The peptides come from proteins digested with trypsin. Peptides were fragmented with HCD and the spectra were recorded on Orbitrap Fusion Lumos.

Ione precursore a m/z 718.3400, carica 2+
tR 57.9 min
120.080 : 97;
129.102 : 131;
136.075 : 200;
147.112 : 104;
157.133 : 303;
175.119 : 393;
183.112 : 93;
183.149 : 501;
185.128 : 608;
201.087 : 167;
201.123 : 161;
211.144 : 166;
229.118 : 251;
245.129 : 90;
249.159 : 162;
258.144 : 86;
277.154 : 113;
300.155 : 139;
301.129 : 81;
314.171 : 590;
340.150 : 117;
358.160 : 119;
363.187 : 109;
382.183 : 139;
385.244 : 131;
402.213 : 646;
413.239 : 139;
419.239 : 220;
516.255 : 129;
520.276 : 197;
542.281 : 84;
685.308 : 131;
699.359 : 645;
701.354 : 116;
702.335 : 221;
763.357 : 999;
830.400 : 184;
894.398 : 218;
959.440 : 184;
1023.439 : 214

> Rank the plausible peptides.
LAEVEMPGLM[Oxidation]ACR
Probability: 85%
Other contenders: LAEVEMP[Oxidation]GLMACR [15%]
Same sequence; the site is what is uncertain.

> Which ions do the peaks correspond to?
157.133: a2 | 175.119: y1 | 185.128: b2 | 300.155: internal AEV | 314.171: b3 | 340.150: internal EVE-H2O | 358.160: internal EVE | 382.183: y7++ | 385.244: a4 | 413.239: b4 | 542.281: b5 | 699.359: y7-CH4SO | 763.357: y7 | 830.400: y8-CH4SO | 894.398: y8 | 959.440: y9-CH4SO | 1023.439: y9